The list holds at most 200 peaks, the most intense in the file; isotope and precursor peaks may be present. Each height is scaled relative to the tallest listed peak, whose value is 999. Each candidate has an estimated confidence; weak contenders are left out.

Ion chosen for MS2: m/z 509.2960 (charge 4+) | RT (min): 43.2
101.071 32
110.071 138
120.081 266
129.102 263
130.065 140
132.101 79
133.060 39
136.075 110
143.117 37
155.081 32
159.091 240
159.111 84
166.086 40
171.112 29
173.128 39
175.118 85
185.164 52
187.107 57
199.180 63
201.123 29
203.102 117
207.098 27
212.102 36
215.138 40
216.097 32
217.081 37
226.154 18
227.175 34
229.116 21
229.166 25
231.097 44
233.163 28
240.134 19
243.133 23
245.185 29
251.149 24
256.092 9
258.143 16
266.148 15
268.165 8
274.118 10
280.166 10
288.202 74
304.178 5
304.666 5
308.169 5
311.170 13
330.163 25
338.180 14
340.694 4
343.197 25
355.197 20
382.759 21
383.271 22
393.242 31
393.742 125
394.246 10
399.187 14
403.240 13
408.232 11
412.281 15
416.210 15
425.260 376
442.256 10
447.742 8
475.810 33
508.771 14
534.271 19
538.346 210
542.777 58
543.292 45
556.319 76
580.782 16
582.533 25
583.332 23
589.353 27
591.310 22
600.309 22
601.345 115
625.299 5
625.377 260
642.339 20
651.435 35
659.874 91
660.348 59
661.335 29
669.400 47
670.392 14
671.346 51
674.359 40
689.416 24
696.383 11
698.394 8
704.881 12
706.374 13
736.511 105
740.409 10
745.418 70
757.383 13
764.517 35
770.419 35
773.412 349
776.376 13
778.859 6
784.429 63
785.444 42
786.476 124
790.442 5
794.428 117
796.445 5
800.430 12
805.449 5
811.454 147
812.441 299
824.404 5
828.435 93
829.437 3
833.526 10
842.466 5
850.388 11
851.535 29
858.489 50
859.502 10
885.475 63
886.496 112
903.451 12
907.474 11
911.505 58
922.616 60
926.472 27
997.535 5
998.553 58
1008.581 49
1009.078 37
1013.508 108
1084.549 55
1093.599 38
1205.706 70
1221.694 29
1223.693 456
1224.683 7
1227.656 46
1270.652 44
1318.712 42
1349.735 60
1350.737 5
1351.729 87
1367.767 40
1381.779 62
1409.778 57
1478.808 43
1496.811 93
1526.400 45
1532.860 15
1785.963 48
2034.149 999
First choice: ILRKPGVSVASDWSIHLR
Estimated probability: 99%
Mods: none
Calculated monoisotopic mass: 2033.1534 Da
Explained intensity: 44%
Cleavages seen: 13 of 17
Observed mass: 2033.155 Da
Residues the ladder does not order: K4-V7
Ions assigned: 110.071 (imm H) | 159.091 (imm W) | 175.118 (y1+) | 199.180 (a2+) | 227.175 (b2+) | 240.134 (internal SVA-H2O) | 258.143 (internal SVA) | 288.202 (y2+) | 338.180 (internal SIH) | 343.197 (internal GVSV) | 382.759 (b7++) | 383.271 (b3+) | 408.232 (y3-NH3+) | 425.260 (y3+) | 475.810 (b9++) | 534.271 (y9-NH3++) | 538.346 (y4+) | 542.777 (y9++) | 625.377 (y5+) | 696.383 (b13-H2O++) | 736.511 (a7+) | 740.409 (b14-NH3++) | 764.517 (b7+) | 794.428 (y6-NH3+) | 796.445 (b15-H2O++) | 805.449 (b15++) | 811.454 (y6+) | 833.526 (b8-H2O+) | 851.535 (b8+) | 926.472 (y7+) | 1013.508 (y8+) | 1084.549 (y9+) | 1205.706 (b12-H2O+) | 1223.693 (b12+) | 1270.652 (y11+) | 1409.778 (b13+) | 1478.808 (b14-H2O+) | 1496.811 (b14+) | 2034.149 (prec+)

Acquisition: Biological source: Mus musculus. The sample: extract: 80% acetonitrile supernatant, HLB solid phase extraction, reduced and alkylated peptides. Measurement was carried out with no protease digestion. Run on Q Exactive.